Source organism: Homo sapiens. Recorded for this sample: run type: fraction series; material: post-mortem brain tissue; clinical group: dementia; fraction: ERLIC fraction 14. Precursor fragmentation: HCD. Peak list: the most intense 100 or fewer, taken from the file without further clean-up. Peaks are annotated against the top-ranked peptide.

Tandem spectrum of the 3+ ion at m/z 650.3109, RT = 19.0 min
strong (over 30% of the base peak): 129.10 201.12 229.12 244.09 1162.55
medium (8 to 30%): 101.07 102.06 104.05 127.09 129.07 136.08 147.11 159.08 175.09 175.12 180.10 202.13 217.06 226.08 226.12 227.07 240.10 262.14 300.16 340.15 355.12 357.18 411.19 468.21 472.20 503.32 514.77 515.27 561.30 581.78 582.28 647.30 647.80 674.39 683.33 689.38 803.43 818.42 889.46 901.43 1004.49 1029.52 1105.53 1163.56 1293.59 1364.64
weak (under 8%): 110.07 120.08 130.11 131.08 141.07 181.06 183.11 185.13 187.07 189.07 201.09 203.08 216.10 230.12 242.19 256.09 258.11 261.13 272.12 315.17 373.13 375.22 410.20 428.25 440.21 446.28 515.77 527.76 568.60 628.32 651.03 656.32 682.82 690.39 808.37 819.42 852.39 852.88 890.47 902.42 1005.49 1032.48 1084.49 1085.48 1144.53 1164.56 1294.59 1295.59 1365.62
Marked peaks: y2 +KD (262.14); y3 +I (375.22); y4 +K (503.32); y6 +GE (689.38); y7 +E (818.42); y8 +A (889.46); y9 +D (1004.49); y10 +T (1105.53); y11 +G (1162.55); y11 2+ (581.78); y12 +M (1293.59); y12 2+ (647.30); y13 +A (1364.64); y13 2+ (682.82); b2 +VE (229.12); b3 +Q (357.18); b4 +D (472.20); b6 +LA (656.32); y16-NH3 2+ (852.39); b3-NH3 (340.15); a2 (201.12); GT-CO internal (131.08); GT-H2O internal (141.07); GT internal (159.08); AM-CO internal (175.09); LA internal (185.13); DA internal (187.07); MG internal (189.07); AE internal (201.09); AM internal (203.08); QD-CO internal (216.10); EQ-H2O internal (240.10); KI internal (242.19); QD internal (244.09); EQ internal (258.11); DLA internal (300.16); GEK internal (315.17); EQD-H2O internal (355.12); EQD internal (373.13); GEKI internal (428.25); imm Q (101.07); imm E (102.06); imm M (104.05); a2 iso1 (202.13); b2 iso1 (230.12); y11 2+ iso1 (582.28); y12 2+ iso1 (647.80); y13 2+ iso1 (683.33); y6 iso1 (690.39); y8 iso1 (890.47); y9 iso1 (1005.49); y11 iso1 (1163.56); y12 iso1 (1294.59); y12 iso2 (1295.59)
Candidate sequences: {"VEQDLAMGTDAEGEKIKD": "very strong, 99%"}
Modified residues: none
Precursor mass error: +0.7 ppm
Source protein: Syntaxin-binding protein 1 (STXBP1, P61764)
Taxon: Homo sapiens